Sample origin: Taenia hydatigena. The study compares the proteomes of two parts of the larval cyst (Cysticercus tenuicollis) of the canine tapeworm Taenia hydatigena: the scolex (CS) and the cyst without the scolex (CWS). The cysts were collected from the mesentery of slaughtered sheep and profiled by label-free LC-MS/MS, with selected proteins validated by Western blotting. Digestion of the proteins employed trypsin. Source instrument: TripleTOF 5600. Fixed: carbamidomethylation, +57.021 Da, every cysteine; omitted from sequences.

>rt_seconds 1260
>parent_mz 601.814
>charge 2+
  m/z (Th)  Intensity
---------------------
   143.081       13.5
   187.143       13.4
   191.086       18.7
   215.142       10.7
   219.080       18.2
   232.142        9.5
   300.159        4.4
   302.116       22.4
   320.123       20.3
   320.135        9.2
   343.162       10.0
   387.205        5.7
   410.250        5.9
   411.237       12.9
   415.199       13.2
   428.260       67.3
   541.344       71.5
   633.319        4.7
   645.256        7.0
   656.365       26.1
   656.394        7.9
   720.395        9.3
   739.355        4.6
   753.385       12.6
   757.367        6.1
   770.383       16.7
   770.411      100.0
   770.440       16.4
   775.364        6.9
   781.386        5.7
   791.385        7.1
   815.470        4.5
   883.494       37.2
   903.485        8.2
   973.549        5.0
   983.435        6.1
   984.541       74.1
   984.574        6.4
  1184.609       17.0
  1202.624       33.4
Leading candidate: SMTINDLPVGR (prob. 99%)
Modified residues: none
Formula: C50H87N15O17S
Calculated mass: 1201.6125 Da
Cleavages seen: 7 of 10
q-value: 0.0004
Protein match: thioredoxin-dependent peroxiredoxin (TcWFU_001013, A0ABR4PZX0)
Protein positions: 199-209
Precursor neutral mass: 1201.613 Da
Stretches of unproven order: S1-M2, P8-V9, G10-R11
Explained peaks:
a2	191.086
b2	219.080
y2	232.142
b3-18	302.116
b3	320.123
int. IND	343.162
y4-18	410.250
y4-17	411.237
b4-18	415.199
y4	428.260
y5	541.344
b6-17	645.256
y6	656.365
y7-17	753.385
y7	770.411
b7	775.364
y8	883.494
y9	984.541